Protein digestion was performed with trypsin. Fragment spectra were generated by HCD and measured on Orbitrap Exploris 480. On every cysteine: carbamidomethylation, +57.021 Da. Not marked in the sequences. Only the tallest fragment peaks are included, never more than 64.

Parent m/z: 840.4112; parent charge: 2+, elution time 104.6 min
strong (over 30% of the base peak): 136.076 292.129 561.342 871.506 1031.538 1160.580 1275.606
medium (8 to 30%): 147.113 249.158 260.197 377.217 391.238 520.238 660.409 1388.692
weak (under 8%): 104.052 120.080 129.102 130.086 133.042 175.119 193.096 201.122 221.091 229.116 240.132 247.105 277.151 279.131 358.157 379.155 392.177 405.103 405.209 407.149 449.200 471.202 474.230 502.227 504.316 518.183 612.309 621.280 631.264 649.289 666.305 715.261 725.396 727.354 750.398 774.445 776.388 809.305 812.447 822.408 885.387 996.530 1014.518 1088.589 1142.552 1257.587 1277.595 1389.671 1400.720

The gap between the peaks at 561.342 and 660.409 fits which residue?
Delta = 99.067; match: valine (V) (residue mass 99.068).

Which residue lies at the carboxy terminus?
K (lysine).

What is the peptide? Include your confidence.
AGYLDECPNVGLMLK
Posterior probability: 0.99

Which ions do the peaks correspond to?
104.052 = imm(M) | 129.102 = y1-H2O | 130.086 = y1-NH3 | 133.042 = imm(C(cam)) | 136.076 = imm(Y) | 147.113 = y1 | 193.096 = GY-CO internal | 201.122 = LD-CO internal | 221.091 = GY internal | 229.116 = LD internal | 260.197 = y2 | 292.129 = b3 | 377.217 = a4 | 391.238 = y3 | 405.209 = b4 | 449.200 = GYLD internal | 471.202 = CPNV internal | 502.227 = b5-H2O | 504.316 = y4 | 520.238 = b5 | 561.342 = y5 | 631.264 = b6-H2O | 649.289 = b6 | 660.409 = y6 | 774.445 = y7 | 776.388 = y13++ | 809.305 = b7 | 871.506 = y8 | 1014.518 = y9-NH3 | 1031.538 = y9 | 1160.580 = y10 | 1257.587 = y11-H2O | 1275.606 = y11 | 1388.692 = y12

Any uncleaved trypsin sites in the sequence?
Missed cleavages: none.

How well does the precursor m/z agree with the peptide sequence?
Since the calculated m/z is 840.4102, the error works out to +1.2 ppm.

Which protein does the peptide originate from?
Solute-binding component of ABC transporter (qatX1, Q1MDF6, Rhizobium johnstonii), residues 240 to 254; it is shared, with other genes numbering 1.